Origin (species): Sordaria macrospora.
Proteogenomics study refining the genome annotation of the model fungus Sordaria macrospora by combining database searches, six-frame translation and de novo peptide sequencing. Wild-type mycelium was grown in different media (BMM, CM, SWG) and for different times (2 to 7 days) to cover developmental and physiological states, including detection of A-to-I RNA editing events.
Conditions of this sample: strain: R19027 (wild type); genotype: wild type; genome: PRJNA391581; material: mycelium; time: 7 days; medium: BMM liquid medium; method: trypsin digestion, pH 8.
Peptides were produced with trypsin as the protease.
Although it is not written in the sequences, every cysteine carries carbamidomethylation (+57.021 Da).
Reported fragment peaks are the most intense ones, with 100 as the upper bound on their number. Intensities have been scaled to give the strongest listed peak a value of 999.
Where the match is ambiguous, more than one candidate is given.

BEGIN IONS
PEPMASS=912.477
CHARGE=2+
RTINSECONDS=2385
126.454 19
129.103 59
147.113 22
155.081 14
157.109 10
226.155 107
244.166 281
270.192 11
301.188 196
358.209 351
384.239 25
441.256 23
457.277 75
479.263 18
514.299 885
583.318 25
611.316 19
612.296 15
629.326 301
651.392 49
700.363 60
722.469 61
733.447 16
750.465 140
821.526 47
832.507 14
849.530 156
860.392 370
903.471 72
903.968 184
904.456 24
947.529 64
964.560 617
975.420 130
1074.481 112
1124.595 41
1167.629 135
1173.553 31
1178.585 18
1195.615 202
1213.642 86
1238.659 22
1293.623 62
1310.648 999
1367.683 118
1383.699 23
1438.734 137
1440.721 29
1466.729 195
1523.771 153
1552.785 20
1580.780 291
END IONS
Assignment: RINGPLVVDCAN(+0.98)GVGGPK (prob. 99%)
Chemical formula: C77H130N24O25S; Calculated monoisotopic mass: 1822.9360 Da; Bonds covered: 15 of 17; Species: Sordaria macrospora; Order not fixed by the main ion series: R1-I2, P5-L6
Fragment ions: {"y1": 147.113, "y2": 244.166, "y3": 301.188, "y4": 358.209, "y5": 457.277, "y6": 514.299, "y7": 629.326, "y8": 700.363, "y9": 860.392, "y10": 975.420, "y11": 1074.481, "y12": 1173.553, "y14": 1383.699, "y15": 1440.721, "b2": 270.192, "b3": 384.239, "b4": 441.256, "b6": 651.392, "b7": 750.465, "b8": 849.530, "b9": 964.560, "b10": 1124.595, "b11": 1195.615, "b12": 1310.648, "b13": 1367.683, "b14": 1466.729, "b15": 1523.771, "b16": 1580.780, "y1-H2O": 129.103, "y2-H2O": 226.155, "y7-NH3": 612.296, "b7-NH3": 733.447, "b8-NH3": 832.507, "b9-NH3": 947.529, "b11-NH3": 1178.585, "b12-NH3": 1293.623, "a7": 722.469, "a11": 1167.629, "a16": 1552.785, "p-H2O²⁺": 903.471, "p-NH3²⁺": 903.968, "internal GP": 155.081}